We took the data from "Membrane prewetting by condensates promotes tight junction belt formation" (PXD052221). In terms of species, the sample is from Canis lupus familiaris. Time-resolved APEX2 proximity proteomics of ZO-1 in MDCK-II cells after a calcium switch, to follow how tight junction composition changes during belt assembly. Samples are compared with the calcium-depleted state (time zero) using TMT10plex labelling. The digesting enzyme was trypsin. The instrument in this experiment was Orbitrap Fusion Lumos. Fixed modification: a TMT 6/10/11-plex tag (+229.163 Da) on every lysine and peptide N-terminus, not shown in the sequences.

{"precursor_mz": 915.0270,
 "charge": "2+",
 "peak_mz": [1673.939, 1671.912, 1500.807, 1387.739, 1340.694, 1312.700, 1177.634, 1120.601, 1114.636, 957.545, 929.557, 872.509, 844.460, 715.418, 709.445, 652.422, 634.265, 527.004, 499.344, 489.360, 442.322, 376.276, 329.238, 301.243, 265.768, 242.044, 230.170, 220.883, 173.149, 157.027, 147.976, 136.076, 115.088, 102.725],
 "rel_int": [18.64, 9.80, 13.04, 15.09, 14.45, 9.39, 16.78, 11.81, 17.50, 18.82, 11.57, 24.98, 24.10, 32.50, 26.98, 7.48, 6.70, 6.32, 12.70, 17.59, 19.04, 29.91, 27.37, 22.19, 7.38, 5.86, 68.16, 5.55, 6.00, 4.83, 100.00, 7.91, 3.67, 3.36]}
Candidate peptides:
1. VLGTDELYGYLK: 0.99
Mods: only the fixed ones
Formula: C80[13C]8H139N15[15N]2O24
Monoisotopic mass: 1828.0388 Da
Error: +0.4 ppm
Bonds covered: 10 of 11
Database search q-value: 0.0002
Source protein: Casein kinase II subunit alpha (CSNK2A2, A0A8C0RAG0)
Residues: 470-481
Organism: Canis lupus
Order not fixed by the main ion series: T4-D5
Peaks accounted for:
230.170,whole tag
715.418,b5+
376.276,y1+
329.238,b1+
709.445,y4+
872.509,y5+
844.460,b6+
301.243,a1+
442.322,b2+
957.545,b7+
489.360,y2+
1114.636,y7+
1177.634,b9+
1387.739,y10+
1340.694,b10+
1500.807,y11+
499.344,b3+
1120.601,b8+
1312.700,y9-H2O+
136.076,imm(Y)
652.422,y3+